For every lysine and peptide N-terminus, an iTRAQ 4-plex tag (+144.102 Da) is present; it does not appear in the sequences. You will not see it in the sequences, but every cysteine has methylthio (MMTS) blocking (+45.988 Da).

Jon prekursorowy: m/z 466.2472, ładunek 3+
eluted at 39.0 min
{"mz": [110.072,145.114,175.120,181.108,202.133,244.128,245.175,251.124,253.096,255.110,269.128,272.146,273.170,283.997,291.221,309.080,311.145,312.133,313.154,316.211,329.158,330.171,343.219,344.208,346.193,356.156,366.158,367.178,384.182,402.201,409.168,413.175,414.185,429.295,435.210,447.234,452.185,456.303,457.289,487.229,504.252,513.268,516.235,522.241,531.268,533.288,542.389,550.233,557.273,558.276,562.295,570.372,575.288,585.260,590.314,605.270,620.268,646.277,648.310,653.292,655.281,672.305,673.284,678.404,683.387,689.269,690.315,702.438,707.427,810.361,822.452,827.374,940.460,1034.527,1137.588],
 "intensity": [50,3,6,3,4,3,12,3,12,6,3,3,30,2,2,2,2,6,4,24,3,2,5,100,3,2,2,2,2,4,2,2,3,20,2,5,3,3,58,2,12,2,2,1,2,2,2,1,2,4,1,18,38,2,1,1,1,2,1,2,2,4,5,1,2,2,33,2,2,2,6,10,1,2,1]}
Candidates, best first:
1. GAALLHDAGTGNR (99%)
Monoisotopic mass: 1395.7341 Da | Mass error: -10.2 ppm | Explained intensity: 80% | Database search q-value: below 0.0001 | Protein match: Phosphoketolase (DN052_07850, A0A2W1K3I8) | Position in protein: 592-604 | Protein's organism: Acidithiobacillus ferrooxidans | Stretches of unproven order: T10-N12
Explained peaks: 110.072 -> H immonium; 175.120 -> y_1; 202.133 -> b_1; 245.175 -> a_2; 253.096 -> internal HD; 273.170 -> b_2; 316.211 -> a_3; 329.158 -> y_3-NH3; 344.208 -> b_3; 414.185 -> y_8 2+; 429.295 -> a_4; 447.234 -> y_4; 457.289 -> b_4; 487.229 -> y_5-NH3; 504.252 -> y_5; 557.273 -> y_6-H2O; 570.372 -> b_5; 575.288 -> y_6; 672.305 -> y_7-H2O; 673.284 -> y_7-NH3; 690.315 -> y_7; 707.427 -> b_6; 810.361 -> y_8-NH3; 822.452 -> b_7; 827.374 -> y_8; 940.460 -> y_9

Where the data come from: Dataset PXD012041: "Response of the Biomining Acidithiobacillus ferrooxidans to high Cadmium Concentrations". The biological source of the sample is Acidithiobacillus ferrooxidans ATCC 53993. Experimental condition: strain: ATCC 53993; material: cells; itraq mix: control (114), adapted to 100 mM CdSO4 (115), 60 min shock in 75 mM CdSO4 (116). Protein digestion was performed with trypsin. Measurements were performed with TripleTOF 5600 as the instrument.